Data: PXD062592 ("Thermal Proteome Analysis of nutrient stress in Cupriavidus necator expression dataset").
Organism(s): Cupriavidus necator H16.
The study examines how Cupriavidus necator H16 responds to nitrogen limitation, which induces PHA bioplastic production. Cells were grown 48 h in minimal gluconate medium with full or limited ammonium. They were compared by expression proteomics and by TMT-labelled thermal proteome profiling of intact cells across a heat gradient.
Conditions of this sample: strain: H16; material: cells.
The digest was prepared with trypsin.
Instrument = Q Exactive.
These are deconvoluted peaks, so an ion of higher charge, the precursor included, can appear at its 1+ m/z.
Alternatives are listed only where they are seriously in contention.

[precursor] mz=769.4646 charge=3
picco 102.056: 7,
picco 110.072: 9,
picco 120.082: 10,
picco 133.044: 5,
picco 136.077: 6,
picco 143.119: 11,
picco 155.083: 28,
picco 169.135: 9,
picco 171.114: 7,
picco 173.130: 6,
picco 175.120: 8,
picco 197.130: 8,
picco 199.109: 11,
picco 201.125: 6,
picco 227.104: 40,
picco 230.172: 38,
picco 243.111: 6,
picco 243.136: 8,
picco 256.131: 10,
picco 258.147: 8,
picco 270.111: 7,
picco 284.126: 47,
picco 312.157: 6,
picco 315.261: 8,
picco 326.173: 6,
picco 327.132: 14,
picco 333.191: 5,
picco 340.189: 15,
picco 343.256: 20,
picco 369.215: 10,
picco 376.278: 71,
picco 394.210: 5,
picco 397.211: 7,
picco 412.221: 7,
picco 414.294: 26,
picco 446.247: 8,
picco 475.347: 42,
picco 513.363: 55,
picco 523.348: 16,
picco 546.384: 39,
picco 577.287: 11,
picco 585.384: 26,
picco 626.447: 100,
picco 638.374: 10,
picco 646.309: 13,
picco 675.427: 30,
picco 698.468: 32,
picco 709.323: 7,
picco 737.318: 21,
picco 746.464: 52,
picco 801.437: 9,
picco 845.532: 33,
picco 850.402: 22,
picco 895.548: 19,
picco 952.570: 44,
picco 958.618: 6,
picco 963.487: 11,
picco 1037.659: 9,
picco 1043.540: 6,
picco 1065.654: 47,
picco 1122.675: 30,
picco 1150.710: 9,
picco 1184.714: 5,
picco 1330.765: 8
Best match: [TMT6plex]-IAVLPGDGIGPEIVAEAVK[TMT6plex]
Reliability: 99%
Theoretical neutral mass: 2305.3663 Da; Bond coverage: 15 of 18; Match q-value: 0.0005; From protein: 3-isopropylmalate dehydrogenase (leuB3, Q0K8H0); Position in protein: 3-21; Observed mass: 2305.372 Da
Annotation: 102.056 (immonium E), 143.119 (AV-28 internal), 155.083 (PG internal), 171.114 (AV internal), 199.109 (PE-28 internal), 227.104 (PE internal), 230.172 (intact tag), 243.136 (EI internal), 270.111 (PGD internal), 284.126 (GPE internal), 315.261 (a(1)), 327.132 (PGDG internal), 340.189 (PEI internal), 343.256 (b(1)), 376.278 (y(1)), 397.211 (IGPE internal), 414.294 (b(2)), 475.347 (y(2)), 513.363 (b(3)), 546.384 (y(3)), 626.447 (b(4)), 675.427 (y(4)), 746.464 (y(5)), 845.532 (y(6)), 895.548 (b(7)), 952.570 (b(8)), 958.618 (y(7)), 1037.659 (a(9)), 1065.654 (b(9)), 1122.675 (b(10)), 1184.714 (y(9)), 1330.765 (b(12)-18)